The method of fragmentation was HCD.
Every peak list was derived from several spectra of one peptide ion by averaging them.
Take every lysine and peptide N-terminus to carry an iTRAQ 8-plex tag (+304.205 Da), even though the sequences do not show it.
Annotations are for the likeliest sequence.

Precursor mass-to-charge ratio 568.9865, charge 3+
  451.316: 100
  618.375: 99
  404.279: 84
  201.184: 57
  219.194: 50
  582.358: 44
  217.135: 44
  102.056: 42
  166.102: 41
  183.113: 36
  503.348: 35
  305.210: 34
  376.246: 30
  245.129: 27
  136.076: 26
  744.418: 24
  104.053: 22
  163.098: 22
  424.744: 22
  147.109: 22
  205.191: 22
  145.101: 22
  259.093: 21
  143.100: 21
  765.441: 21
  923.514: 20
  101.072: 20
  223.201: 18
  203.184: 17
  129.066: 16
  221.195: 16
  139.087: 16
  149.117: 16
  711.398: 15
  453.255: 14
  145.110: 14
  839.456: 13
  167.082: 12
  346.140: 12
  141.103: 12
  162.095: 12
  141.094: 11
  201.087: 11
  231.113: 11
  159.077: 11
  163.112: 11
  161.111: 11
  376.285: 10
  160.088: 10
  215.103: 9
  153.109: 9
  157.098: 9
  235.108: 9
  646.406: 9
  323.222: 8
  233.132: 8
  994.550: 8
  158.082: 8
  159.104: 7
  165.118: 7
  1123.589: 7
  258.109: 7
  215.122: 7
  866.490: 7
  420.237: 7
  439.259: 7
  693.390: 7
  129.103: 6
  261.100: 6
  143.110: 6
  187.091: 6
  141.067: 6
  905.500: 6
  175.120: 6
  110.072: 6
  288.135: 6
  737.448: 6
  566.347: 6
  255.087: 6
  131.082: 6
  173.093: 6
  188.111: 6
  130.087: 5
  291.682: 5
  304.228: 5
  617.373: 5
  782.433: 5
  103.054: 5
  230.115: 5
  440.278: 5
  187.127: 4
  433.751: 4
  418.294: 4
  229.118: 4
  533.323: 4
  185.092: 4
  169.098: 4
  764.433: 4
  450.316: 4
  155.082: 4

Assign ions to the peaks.
y1 (451.316), y2 (582.358), y2^2 (291.682), y3 (711.398), y4 (782.433), y5 (839.456), b1 (404.279), b2 (503.348), b3 (618.375), b4 (765.441), b5 (866.490), b6 (923.514), b7 (994.550), b8 (1123.589), y3-18 (693.390), y4-18 (764.433), b6-18 (905.500), a1 (376.285), a4 (737.448), internal TGA (230.115), internal GAE (258.109), immonium E (102.056), immonium M (104.053), whole tag (305.210)

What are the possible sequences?
VVDFTGAEMK (0.99)

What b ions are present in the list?
b1, b2, b3, b4, b5, b6, b7 and b8.